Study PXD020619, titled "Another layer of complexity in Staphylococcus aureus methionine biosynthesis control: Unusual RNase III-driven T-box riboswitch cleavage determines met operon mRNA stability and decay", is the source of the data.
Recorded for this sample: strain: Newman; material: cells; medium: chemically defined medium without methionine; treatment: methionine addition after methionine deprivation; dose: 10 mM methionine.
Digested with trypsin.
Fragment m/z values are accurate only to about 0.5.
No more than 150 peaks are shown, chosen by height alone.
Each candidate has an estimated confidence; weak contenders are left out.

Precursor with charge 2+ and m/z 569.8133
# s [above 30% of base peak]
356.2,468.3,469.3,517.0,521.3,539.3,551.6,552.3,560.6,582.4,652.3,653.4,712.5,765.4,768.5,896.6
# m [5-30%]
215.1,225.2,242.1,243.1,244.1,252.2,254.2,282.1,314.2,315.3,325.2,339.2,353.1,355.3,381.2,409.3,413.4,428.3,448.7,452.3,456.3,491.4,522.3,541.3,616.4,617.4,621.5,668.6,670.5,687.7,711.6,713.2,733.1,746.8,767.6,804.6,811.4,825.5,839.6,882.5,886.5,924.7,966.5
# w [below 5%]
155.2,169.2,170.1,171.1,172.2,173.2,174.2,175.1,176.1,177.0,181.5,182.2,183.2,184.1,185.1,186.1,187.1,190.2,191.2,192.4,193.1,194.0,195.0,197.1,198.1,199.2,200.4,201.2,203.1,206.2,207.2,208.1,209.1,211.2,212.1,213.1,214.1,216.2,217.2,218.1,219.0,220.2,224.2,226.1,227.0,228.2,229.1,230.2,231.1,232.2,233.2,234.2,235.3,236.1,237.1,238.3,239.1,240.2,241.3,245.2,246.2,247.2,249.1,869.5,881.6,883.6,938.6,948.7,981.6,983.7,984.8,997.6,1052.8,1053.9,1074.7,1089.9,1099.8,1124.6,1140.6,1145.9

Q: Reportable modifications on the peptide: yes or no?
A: Yes, it has a heavy SILAC label on K11.

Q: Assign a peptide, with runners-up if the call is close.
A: ELGADAIINSK(+8) [99%]

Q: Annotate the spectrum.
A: 215.1 a2, 225.2 b2-H2O or y2-NH3, 242.1 y2, 282.1 b3-H2O, 339.2 y3-NH3, 353.1 b4-H2O, 356.2 y3, 452.3 y4-NH3, 468.3 b5-H2O, 469.3 y4, 539.3 b6-H2O, 560.6 precursor-H2O++, 582.4 y5, 670.5 b7, 765.4 b8-H2O, 768.5 y7, 839.6 y8, 869.5 a9, 896.6 y9, 966.5 b10-H2O

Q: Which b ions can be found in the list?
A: b7.

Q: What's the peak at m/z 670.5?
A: m/z 670.5 is identified as b7, representing the first 7 residues (ELGADAI), charge 1+.